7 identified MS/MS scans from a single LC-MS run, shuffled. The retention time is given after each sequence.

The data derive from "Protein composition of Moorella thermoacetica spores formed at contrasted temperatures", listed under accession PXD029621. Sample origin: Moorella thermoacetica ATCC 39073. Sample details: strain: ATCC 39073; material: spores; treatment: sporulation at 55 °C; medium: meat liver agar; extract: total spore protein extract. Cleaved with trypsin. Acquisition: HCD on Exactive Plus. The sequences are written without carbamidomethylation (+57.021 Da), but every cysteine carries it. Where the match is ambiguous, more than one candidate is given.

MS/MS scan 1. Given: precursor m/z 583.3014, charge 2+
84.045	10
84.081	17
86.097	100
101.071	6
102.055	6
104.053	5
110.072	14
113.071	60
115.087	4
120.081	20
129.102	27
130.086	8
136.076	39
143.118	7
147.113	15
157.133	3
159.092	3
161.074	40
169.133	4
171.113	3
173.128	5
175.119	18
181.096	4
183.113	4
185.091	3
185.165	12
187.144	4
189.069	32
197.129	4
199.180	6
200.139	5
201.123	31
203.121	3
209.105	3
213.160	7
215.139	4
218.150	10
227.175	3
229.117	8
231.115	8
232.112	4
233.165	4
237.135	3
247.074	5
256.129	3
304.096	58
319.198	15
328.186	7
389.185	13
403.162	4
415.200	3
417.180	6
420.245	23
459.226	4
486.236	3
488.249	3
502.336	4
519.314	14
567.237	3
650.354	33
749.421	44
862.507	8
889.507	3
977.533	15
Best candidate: GMDIVMVTTAK
Estimated probability: 0.99
Runners-up: none
Fragment matches:
84.045	10	?
84.081	17	imm. K-17
86.097	100	imm. L/I
101.071	6	?
102.055	6	?
104.053	5	imm. M
110.072	14	?
113.071	60	?
115.087	4	?
120.081	20	?
129.102	27	y1-18
130.086	8	y1-17
136.076	39	?
143.118	7	?
147.113	15	y1
157.133	3	?
159.092	3	?
161.074	40	a2
169.133	4	?
171.113	3	?
173.128	5	?
175.119	18	?
181.096	4	?
183.113	4	?
185.091	3	?
185.165	12	IV-28 internal
187.144	4	?
189.069	32	b2
197.129	4	?
199.180	6	?
200.139	5	y2-18
201.123	31	y2-17
203.121	3	VM-28 internal
209.105	3	?
213.160	7	IV internal
215.139	4	?
218.150	10	y2
227.175	3	?
229.117	8	DI internal
231.115	8	VM internal
232.112	4	?
233.165	4	?
237.135	3	?
247.074	5	MD internal
256.129	3	?
304.096	58	b3
319.198	15	y3
328.186	7	DIV internal
389.185	13	a4
403.162	4	?
415.200	3	?
417.180	6	b4
420.245	23	y4
459.226	4	MDIV internal
486.236	3	?
488.249	3	?
502.336	4	?
519.314	14	y5
567.237	3	?
650.354	33	y6
749.421	44	y7
862.507	8	y8
889.507	3	?
977.533	15	y9
Eluted at 49.0 min

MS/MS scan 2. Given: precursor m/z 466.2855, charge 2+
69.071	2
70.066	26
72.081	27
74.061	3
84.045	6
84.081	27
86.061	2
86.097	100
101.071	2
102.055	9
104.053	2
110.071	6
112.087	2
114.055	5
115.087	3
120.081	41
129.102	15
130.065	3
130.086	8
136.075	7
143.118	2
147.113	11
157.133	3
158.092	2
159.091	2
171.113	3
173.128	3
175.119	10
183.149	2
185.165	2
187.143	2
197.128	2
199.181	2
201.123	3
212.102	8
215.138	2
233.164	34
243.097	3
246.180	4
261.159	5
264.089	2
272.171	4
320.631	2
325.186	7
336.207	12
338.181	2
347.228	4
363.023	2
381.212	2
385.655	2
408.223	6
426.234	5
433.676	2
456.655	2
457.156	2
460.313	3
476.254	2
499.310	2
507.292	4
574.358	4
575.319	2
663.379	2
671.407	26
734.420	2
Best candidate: IFPNLTVK
Estimated probability: 0.99
Runners-up: none
Fragment matches:
69.071	2	?
70.066	26	imm. P
72.081	27	imm. V
74.061	3	imm. T
84.045	6	?
84.081	27	imm. K-17
86.061	2	?
86.097	100	imm. L/I
101.071	2	?
102.055	9	?
104.053	2	?
110.071	6	?
112.087	2	?
114.055	5	?
115.087	3	?
120.081	41	imm. F
129.102	15	y1-18
130.065	3	?
130.086	8	y1-17
136.075	7	?
143.118	2	?
147.113	11	y1
157.133	3	?
158.092	2	?
159.091	2	?
171.113	3	?
173.128	3	TV-28 internal
175.119	10	?
183.149	2	?
185.165	2	?
187.143	2	LT-28 internal
197.128	2	LT-18 internal
199.181	2	?
201.123	3	TV internal
212.102	8	PN internal
215.138	2	LT internal
233.164	34	a2
243.097	3	?
246.180	4	y2
261.159	5	b2
264.089	2	?
272.171	4	?
320.631	2	?
325.186	7	PNL internal
336.207	12	y6(2+)
338.181	2	?
347.228	4	y3
363.023	2	?
381.212	2	?
385.655	2	?
408.223	6	?
426.234	5	PNLT internal
433.676	2	?
456.655	2	?
457.156	2	?
460.313	3	y4
476.254	2	?
499.310	2	?
507.292	4	?
574.358	4	y5
575.319	2	?
663.379	2	?
671.407	26	y6
734.420	2	?
Eluted at 49.7 min

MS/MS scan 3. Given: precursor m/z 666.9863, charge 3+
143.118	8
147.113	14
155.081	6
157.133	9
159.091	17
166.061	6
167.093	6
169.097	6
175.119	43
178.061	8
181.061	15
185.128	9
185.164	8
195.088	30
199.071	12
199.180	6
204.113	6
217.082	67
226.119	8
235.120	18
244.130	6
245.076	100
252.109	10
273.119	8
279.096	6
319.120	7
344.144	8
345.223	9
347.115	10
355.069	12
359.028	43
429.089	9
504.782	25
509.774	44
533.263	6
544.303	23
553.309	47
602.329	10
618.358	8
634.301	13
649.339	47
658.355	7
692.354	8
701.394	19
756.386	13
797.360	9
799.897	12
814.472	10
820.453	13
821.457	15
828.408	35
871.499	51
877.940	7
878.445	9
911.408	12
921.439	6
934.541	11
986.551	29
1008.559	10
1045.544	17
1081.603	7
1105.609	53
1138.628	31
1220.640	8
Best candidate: DEVGSGAYDPHGIVQEAVR
Estimated probability: 0.99
Runners-up: none
Fragment matches:
143.118	8	?
147.113	14	?
155.081	6	?
157.133	9	?
159.091	17	?
166.061	6	?
167.093	6	HG-28 internal
169.097	6	?
175.119	43	y1
178.061	8	?
181.061	15	?
185.128	9	?
185.164	8	?
195.088	30	HG internal
199.071	12	?
199.180	6	?
204.113	6	?
217.082	67	a2
226.119	8	VGS-18 internal
235.120	18	PH internal
244.130	6	VGS internal
245.076	100	b2
252.109	10	?
273.119	8	GSGA internal
279.096	6	YD internal
319.120	7	?
344.144	8	b3
345.223	9	y3
347.115	10	?
355.069	12	?
359.028	43	?
429.089	9	?
504.782	25	y9(2+)
509.774	44	?
533.263	6	?
544.303	23	y10-18(2+)
553.309	47	y10(2+)
602.329	10	y5
618.358	8	?
634.301	13	?
649.339	47	?
658.355	7	?
692.354	8	y12(2+)
701.394	19	y6
756.386	13	y14(2+)
797.360	9	?
799.897	12	y15(2+)
814.472	10	y7
820.453	13	?
821.457	15	?
828.408	35	y16(2+)
871.499	51	y8
877.940	7	y17(2+)
878.445	9	y17(2+)+i
911.408	12	?
921.439	6	?
934.541	11	?
986.551	29	?
1008.559	10	y9
1045.544	17	?
1081.603	7	?
1105.609	53	y10
1138.628	31	?
1220.640	8	y11
Eluted at 46.7 min

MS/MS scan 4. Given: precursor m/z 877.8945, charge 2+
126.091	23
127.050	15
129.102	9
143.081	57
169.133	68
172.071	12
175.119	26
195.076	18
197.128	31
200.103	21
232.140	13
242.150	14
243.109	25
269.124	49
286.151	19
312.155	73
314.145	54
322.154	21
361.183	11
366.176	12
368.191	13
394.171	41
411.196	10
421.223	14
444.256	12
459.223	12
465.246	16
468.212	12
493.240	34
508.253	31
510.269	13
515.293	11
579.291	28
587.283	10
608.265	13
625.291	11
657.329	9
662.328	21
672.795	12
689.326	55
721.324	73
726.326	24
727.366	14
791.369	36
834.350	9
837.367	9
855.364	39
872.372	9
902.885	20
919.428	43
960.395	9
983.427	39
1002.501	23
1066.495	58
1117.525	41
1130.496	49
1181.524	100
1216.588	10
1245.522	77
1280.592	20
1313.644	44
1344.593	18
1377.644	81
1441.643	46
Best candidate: AAGNPVDFQEM(+15.99)ASVM(+15.99)R
Estimated probability: 0.99
Runners-up: none
Fragment matches:
126.091	23	?
127.050	15	?
129.102	9	?
143.081	57	b2
169.133	68	PV-28 internal
172.071	12	GN internal
175.119	26	y1
195.076	18	?
197.128	31	PV internal
200.103	21	b3
232.140	13	?
242.150	14	?
243.109	25	AGN internal
269.124	49	GNP internal
286.151	19	a4
312.155	73	PVD internal
314.145	54	b4
322.154	21	y2
361.183	11	?
366.176	12	?
368.191	13	GNPV internal
394.171	41	b5-17
411.196	10	b5
421.223	14	y3
444.256	12	y4-64
459.223	12	PVDF internal
465.246	16	?
468.212	12	?
493.240	34	b6-17
508.253	31	y4
510.269	13	b6
515.293	11	y5-64
579.291	28	y5
587.283	10	PVDFQ internal
608.265	13	b7-17
625.291	11	b7
657.329	9	?
662.328	21	y6-64
672.795	12	y11(2+)
689.326	55	y12-64(2+)
721.324	73	y12(2+)
726.326	24	y6
727.366	14	?
791.369	36	y7-64
834.350	9	?
837.367	9	?
855.364	39	y7
872.372	9	?
902.885	20	?
919.428	43	y8-64
960.395	9	?
983.427	39	y8
1002.501	23	?
1066.495	58	y9-64
1117.525	41	?
1130.496	49	y9
1181.524	100	y10-64
1216.588	10	?
1245.522	77	y10
1280.592	20	y11-64
1313.644	44	?
1344.593	18	y11
1377.644	81	y12-64
1441.643	46	y12
Eluted at 38.6 min

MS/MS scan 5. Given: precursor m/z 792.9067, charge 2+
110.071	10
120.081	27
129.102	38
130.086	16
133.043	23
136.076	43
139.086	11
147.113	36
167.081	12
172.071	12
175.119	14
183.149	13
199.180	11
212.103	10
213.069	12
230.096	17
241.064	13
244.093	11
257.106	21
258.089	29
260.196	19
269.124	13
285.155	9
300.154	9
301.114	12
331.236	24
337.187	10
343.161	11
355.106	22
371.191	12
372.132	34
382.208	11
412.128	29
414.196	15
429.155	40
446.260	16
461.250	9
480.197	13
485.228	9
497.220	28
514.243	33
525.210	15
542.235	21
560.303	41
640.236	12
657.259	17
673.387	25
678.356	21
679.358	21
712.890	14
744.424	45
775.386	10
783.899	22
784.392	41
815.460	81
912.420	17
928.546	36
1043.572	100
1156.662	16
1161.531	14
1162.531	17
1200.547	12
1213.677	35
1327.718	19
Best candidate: CPNGIDIAAINDALK
Estimated probability: 0.99
Runners-up: none
Fragment matches:
110.071	10	?
120.081	27	?
129.102	38	y1-18
130.086	16	y1-17
133.043	23	a1
136.076	43	?
139.086	11	?
147.113	36	y1
167.081	12	?
172.071	12	NG internal
175.119	14	?
183.149	13	?
199.180	11	?
212.103	10	PN internal
213.069	12	?
230.096	17	a2
241.064	13	?
244.093	11	?
257.106	21	?
258.089	29	b2
260.196	19	y2
269.124	13	PNG internal
285.155	9	NGI internal
300.154	9	DIA internal
301.114	12	NDA internal
331.236	24	y3
337.187	10	?
343.161	11	IND internal
355.106	22	b3-17
371.191	12	DIAA internal
372.132	34	b3
382.208	11	PNGI internal
412.128	29	b4-17
414.196	15	AIND internal
429.155	40	b4
446.260	16	y4
461.250	9	?
480.197	13	?
485.228	9	?
497.220	28	?
514.243	33	a5
525.210	15	b5-17
542.235	21	b5
560.303	41	y5
640.236	12	b6-17
657.259	17	b6
673.387	25	y6
678.356	21	?
679.358	21	?
712.890	14	y14(2+)
744.424	45	y7
775.386	10	?
783.899	22	precursor-18(2+)
784.392	41	precursor-17(2+)
815.460	81	y8
912.420	17	b9
928.546	36	y9
1043.572	100	y10
1156.662	16	y11
1161.531	14	?
1162.531	17	?
1200.547	12	?
1213.677	35	y12
1327.718	19	y13
Eluted at 62.5 min

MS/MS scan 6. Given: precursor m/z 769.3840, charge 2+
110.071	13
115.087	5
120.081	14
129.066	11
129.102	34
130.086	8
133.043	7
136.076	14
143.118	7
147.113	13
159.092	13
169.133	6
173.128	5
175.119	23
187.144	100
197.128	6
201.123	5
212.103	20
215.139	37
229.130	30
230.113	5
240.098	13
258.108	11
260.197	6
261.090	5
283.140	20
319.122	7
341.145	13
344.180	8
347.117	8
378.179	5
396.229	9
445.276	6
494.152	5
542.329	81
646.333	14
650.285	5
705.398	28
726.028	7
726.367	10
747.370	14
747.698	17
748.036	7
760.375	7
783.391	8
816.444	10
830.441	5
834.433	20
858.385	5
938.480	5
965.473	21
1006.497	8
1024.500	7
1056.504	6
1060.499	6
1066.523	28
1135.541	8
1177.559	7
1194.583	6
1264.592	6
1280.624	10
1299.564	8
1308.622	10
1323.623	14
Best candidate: TIEQTMEYPGQIK
Estimated probability: 0.99
Runners-up: none
Fragment matches:
110.071	13	?
115.087	5	?
120.081	14	?
129.066	11	?
129.102	34	y1-18
130.086	8	y1-17
133.043	7	?
136.076	14	imm. Y
143.118	7	?
147.113	13	y1
159.092	13	?
169.133	6	?
173.128	5	?
175.119	23	?
187.144	100	a2
197.128	6	b2-18
201.123	5	?
212.103	20	QT-18 internal
215.139	37	b2
229.130	30	?
230.113	5	QT internal
240.098	13	EQ-18 internal
258.108	11	EQ internal
260.197	6	y2
261.090	5	ME internal
283.140	20	PGQ internal
319.122	7	?
341.145	13	?
344.180	8	b3
347.117	8	?
378.179	5	?
396.229	9	?
445.276	6	y4
494.152	5	?
542.329	81	y5
646.333	14	?
650.285	5	?
705.398	28	y6
726.028	7	?
726.367	10	?
747.370	14	?
747.698	17	?
748.036	7	?
760.375	7	precursor-18(2+)
783.391	8	?
816.444	10	?
830.441	5	?
834.433	20	y7
858.385	5	?
938.480	5	?
965.473	21	y8
1006.497	8	?
1024.500	7	?
1056.504	6	?
1060.499	6	?
1066.523	28	y9
1135.541	8	?
1177.559	7	y10-17
1194.583	6	y10
1264.592	6	?
1280.624	10	?
1299.564	8	?
1308.622	10	?
1323.623	14	y11
Eluted at 44.3 min

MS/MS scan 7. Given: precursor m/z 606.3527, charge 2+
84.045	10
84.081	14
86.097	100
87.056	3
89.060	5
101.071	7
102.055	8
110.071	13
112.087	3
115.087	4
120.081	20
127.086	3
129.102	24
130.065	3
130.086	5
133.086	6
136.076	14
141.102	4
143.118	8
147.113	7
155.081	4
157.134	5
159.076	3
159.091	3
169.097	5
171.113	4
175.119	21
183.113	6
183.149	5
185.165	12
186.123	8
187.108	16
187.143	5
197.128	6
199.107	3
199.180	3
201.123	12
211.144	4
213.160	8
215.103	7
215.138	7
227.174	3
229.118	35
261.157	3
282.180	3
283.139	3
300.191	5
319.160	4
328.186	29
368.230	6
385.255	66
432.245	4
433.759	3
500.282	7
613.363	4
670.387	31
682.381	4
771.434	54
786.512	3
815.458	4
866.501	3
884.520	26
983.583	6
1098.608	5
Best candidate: LDVLTGLDPLR
Estimated probability: 0.99
Runners-up: none
Fragment matches:
84.045	10	?
84.081	14	?
86.097	100	imm. L/I
87.056	3	?
89.060	5	?
101.071	7	?
102.055	8	?
110.071	13	?
112.087	3	imm. R-17
115.087	4	?
120.081	20	?
127.086	3	?
129.102	24	?
130.065	3	?
130.086	5	?
133.086	6	?
136.076	14	?
141.102	4	?
143.118	8	GL-28 internal
147.113	7	?
155.081	4	?
157.134	5	?
159.076	3	TG internal
159.091	3	?
169.097	5	?
171.113	4	GL internal
175.119	21	y1
183.113	6	?
183.149	5	PL-28 internal
185.165	12	VL-28 internal
186.123	8	?
187.108	16	DV-28 internal
187.143	5	LT-28 internal
197.128	6	LT-18 internal
199.107	3	?
199.180	3	?
201.123	12	a2
211.144	4	PL internal
213.160	8	VL internal
215.103	7	DV internal
215.138	7	LT internal
227.174	3	?
229.118	35	b2
261.157	3	?
282.180	3	?
283.139	3	?
300.191	5	a3
319.160	4	?
328.186	29	b3
368.230	6	y3-17
385.255	66	y3
432.245	4	?
433.759	3	y8-18(2+)
500.282	7	y4
613.363	4	y5
670.387	31	y6
682.381	4	?
771.434	54	y7
786.512	3	?
815.458	4	?
866.501	3	y8-18
884.520	26	y8
983.583	6	y9
1098.608	5	y10
Eluted at 67.4 min